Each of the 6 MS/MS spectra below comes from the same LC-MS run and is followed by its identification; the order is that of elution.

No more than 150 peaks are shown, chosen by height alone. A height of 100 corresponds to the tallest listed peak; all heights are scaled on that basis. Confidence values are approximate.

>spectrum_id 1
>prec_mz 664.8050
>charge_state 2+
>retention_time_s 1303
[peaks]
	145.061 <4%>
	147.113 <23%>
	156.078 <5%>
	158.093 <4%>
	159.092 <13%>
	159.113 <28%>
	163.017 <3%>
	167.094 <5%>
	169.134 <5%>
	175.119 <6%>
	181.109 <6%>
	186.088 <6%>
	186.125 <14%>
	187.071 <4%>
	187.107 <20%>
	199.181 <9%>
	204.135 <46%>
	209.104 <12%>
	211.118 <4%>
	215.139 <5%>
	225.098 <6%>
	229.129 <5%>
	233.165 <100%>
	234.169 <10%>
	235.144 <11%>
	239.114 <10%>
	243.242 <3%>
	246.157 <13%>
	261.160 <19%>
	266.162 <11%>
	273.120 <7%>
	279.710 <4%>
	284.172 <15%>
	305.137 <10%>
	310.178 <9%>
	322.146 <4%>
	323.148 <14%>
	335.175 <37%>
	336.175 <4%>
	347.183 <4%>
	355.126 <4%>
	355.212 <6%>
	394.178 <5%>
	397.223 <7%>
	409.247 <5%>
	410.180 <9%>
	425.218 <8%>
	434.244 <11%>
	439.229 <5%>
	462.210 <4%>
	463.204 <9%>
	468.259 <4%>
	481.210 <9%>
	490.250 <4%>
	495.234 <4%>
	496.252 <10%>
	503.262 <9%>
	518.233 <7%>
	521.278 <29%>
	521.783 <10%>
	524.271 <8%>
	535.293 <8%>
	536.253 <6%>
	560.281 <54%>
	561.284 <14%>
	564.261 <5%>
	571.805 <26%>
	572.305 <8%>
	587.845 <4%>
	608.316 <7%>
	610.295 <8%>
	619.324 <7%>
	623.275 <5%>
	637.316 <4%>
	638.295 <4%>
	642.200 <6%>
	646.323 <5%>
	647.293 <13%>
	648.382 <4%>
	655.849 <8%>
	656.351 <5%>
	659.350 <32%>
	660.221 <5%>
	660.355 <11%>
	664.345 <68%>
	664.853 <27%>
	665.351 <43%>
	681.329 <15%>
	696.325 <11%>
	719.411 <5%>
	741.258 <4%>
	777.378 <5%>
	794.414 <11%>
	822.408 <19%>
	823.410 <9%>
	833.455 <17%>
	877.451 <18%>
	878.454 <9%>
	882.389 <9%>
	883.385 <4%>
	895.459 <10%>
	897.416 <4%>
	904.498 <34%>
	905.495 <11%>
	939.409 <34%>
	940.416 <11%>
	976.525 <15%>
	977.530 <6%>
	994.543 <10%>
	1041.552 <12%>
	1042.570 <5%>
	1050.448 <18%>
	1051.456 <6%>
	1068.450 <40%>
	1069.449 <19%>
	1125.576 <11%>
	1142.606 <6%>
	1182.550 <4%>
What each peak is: y1 +K at 147.11, y2 +Y at 310.18, y3 +V at 409.25, y4 +D at 524.27, y6 +GD at 696.33, y8 +GE at 882.39, y9 +G at 939.41, y10 +E at 1068.45, b2 +FI at 261.16, y10-H2O at 1050.45, a2 at 233.17, a2 isotope at 234.17, y8 isotope at 883.39, y9 isotope at 940.42, y10-H2O isotope at 1051.46, y10 isotope at 1069.45
Ranking:
1) FIEGGEGDDVYK 99%
Bonds covered: 8 of 11; Stretches of unproven order: F1-I2, G5-E6, G7-D8
Likely also present: SVTHANALTVMGK (2+), giving b2 at 187.11, y2 at 204.14, y3 at 335.18, b4 at 425.22, y4 at 434.24, b5 at 496.25, y5 at 535.29, b6 at 610.30, y6 at 648.38, y7 at 719.41, b8 at 794.41, y8 at 833.46, y9 at 904.50, y10 at 1041.55, b11 at 1125.58, y11 at 1142.61

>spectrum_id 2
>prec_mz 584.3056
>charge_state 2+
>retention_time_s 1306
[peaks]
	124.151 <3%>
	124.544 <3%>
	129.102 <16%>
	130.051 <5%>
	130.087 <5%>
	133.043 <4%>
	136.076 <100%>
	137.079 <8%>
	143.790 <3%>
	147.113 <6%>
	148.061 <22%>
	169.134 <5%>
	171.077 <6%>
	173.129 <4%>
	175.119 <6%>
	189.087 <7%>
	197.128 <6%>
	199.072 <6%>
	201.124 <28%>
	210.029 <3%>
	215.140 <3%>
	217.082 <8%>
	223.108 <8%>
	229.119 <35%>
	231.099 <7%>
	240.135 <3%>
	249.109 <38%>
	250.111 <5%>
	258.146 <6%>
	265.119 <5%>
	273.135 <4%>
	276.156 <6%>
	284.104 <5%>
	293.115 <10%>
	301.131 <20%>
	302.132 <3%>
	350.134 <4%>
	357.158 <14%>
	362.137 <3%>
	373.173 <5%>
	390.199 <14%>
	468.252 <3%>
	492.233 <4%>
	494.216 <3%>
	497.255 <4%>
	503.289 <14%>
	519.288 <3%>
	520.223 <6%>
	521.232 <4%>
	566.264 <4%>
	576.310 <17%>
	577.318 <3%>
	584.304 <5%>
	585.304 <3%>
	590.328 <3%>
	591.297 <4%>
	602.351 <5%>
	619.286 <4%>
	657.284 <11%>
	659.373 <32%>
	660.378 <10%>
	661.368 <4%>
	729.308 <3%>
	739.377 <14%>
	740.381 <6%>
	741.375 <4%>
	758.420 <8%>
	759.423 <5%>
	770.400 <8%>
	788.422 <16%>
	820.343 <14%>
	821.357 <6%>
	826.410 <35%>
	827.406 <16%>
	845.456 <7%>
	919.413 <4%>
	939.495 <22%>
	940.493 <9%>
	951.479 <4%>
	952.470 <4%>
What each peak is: y1 +R at 175.12, y5 at 519.29, y6 +G at 576.31, y7 +Y at 739.38, y8 +S at 826.41, y9 +I at 939.50, b2 +VE at 229.12, a2 at 201.12, p++ at 584.30, internal GTV-H2O at 240.14, internal GTV at 258.15, Imm-Y at 136.08, Imm-Y isotope at 137.08, y6 isotope at 577.32, y7 isotope at 740.38, y9 isotope at 940.49
Ranking:
1) VEISYGSGTVR 99%
Bonds covered: 6 of 10; Stretches of unproven order: V1-E2, S7-V10
Likely also present: ESYEGVLNEK (2+), giving y1 at 147.11, b2 at 217.08, y2 at 276.16, y3 at 390.20, y5 at 602.35, y6 at 659.37, y7 at 788.42, y8 at 951.48

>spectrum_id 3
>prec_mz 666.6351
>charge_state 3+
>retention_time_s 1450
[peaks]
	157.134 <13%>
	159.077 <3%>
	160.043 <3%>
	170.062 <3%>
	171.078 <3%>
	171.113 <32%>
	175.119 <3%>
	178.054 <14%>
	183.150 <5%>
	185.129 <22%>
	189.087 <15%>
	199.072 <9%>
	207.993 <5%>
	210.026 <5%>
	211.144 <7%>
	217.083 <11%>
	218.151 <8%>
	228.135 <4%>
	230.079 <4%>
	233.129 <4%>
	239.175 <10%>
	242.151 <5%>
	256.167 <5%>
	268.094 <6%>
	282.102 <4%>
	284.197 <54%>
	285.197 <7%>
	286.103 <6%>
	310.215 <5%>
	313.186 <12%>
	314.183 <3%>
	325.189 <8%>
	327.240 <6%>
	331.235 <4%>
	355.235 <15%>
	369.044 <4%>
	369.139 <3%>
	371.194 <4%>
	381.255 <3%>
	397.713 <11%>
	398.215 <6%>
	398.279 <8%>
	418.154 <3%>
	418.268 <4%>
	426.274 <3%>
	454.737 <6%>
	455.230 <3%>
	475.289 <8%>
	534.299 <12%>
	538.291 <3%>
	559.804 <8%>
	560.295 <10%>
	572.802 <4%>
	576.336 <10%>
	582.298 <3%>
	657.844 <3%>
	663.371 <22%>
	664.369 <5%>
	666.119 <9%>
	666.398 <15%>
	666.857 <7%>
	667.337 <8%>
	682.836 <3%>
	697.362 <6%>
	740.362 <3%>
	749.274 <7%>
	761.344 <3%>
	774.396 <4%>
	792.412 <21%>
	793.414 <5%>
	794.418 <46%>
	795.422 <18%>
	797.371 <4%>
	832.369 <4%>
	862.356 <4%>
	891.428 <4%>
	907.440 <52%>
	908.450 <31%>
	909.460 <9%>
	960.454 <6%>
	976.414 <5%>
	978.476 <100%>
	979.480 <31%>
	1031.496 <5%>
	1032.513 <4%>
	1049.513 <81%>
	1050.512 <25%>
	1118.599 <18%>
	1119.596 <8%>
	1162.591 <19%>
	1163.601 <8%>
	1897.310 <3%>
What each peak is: y1 +R at 175.12, y5 at 534.30, y6 +Y at 697.36, y7 +P at 794.42, y7++ at 397.71, y8++ +N at 454.74, y10 +PL at 1118.60, y10++ at 559.80, y12++ +MD at 682.84, y14++ +ND at 797.37, b2 +DT at 217.08, y8-NH3 at 891.43, b2-H2O at 199.07, b3-H2O at 286.10, a2 at 189.09, y7++ isotope at 398.22, y7 isotope at 795.42, y10 isotope at 1119.60
Ranking:
1) DTSTNDMDPLNPYGSSKR 99%
Bonds covered: 9 of 17; Stretches of unproven order: D1-T2, S3-T4, N5-D6, M7-D8, P9-L10, G14-K17
Likely also present: GILAADESTGSIAK (2+), giving b2 at 171.11, y2 at 218.15, b3 at 284.20, y3 at 331.24, b4 at 355.24, y4 at 418.27, b5 at 426.27, y5 at 475.29, y6 at 576.34, y7 at 663.37, y8 at 792.41, y9 at 907.44, y10 at 978.48, y11 at 1049.51, y12 at 1162.59

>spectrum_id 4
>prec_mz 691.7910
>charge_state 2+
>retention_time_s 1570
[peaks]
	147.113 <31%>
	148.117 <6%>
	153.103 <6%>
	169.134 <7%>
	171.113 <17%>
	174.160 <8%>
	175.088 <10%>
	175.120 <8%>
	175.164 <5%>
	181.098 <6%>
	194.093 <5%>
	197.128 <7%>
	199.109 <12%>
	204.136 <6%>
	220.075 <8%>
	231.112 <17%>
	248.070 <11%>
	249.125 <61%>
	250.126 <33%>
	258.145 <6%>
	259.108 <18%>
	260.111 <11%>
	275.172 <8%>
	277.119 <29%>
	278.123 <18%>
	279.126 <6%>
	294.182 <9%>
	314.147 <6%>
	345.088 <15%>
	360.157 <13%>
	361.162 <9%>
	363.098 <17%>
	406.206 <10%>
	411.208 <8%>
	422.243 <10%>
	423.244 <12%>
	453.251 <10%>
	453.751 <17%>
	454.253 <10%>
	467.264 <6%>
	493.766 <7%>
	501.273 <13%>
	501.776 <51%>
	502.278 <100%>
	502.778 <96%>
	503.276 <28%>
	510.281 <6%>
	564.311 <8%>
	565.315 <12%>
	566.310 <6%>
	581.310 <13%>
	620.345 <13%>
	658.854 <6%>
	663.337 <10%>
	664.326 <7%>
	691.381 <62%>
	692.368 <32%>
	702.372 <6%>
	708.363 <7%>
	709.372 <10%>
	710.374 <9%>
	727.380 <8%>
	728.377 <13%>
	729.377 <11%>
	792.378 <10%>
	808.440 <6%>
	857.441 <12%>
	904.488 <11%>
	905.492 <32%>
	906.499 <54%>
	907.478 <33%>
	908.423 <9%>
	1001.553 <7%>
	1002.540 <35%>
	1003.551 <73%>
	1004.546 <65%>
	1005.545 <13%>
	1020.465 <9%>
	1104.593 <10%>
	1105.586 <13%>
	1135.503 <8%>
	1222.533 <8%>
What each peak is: y1 +K at 147.11, y5 at 663.34, y6 +E at 792.38, y8 +ID at 1020.47, y9 +D at 1135.50, y10 +S at 1222.53, b2 +C(cam)S at 248.07, b3 +D at 363.10, b3-H2O at 345.09, a2 at 220.08, y1 isotope at 148.12
Ranking:
1) C(cam)SDIDEGC(cam)WIK 90%
Bonds covered: 6 of 10; Stretches of unproven order: I4-D5, G7-I10

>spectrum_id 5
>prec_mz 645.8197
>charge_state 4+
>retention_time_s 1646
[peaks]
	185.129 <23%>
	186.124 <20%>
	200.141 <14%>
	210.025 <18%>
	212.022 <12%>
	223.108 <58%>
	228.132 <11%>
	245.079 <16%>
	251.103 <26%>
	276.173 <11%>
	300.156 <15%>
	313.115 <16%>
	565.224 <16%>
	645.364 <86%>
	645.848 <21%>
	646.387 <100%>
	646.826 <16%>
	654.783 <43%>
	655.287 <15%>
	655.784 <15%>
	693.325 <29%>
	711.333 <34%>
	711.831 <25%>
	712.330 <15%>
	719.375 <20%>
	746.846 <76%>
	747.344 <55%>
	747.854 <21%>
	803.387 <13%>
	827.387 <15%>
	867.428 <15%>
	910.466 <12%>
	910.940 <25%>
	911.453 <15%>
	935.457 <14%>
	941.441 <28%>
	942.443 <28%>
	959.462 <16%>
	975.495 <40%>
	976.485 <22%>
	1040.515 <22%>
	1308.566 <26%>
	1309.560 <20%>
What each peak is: y4 at 565.22, y5 +K at 693.33, y7 +EL at 935.46, y10 +DEE at 1308.57, y10++ at 654.78, y11++ +I at 711.33, y12++ +A at 746.85, y13++ +I at 803.39, b2 +FK at 276.17, b8 at 975.50, y16-NH3++ at 959.46, internal IA at 185.13, internal DE at 245.08, internal AID at 300.16, y10++ isotope at 655.29, y10++ 2nd isotope at 655.78, y11++ isotope at 711.83, y11++ 2nd isotope at 712.33, y12++ isotope at 747.34, y10 isotope at 1309.56
Ranking:
1) FKEQITNNIAIDEEELKEC(cam)EK 90%
Bonds covered: 8 of 20; Stretches of unproven order: F1-K2, E3-N8, D12-E14, E15-L16, E18-K21

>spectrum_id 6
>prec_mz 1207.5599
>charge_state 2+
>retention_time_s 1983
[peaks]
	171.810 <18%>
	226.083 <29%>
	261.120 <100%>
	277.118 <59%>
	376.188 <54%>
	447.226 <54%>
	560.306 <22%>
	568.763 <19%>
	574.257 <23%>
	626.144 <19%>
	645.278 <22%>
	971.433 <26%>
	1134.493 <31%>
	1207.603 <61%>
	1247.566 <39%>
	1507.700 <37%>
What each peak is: y2 +NQ at 261.12, y12 at 1507.70, b2 +FE at 277.12, b3 +V at 376.19, b4 +A at 447.23, b5 +I at 560.31
Ranking:
1) FEVAISEMPNKIDC(cam)NEYINQ 90%
Bonds covered: 6 of 19; Stretches of unproven order: F1-E2, S6-M8, P9-I18, N19-Q20

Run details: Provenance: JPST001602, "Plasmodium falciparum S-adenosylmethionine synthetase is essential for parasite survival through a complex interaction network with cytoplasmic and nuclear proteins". Sample conditions: organism: Plasmodium falciparum; strain: NF54; extract: streptavidin pull-down of biotinylated proteins; method: nanoLC-MS/MS Orbitrap Exploris 480 DDA positive mode. For digestion, trypsin was used. Dissociation method: HCD.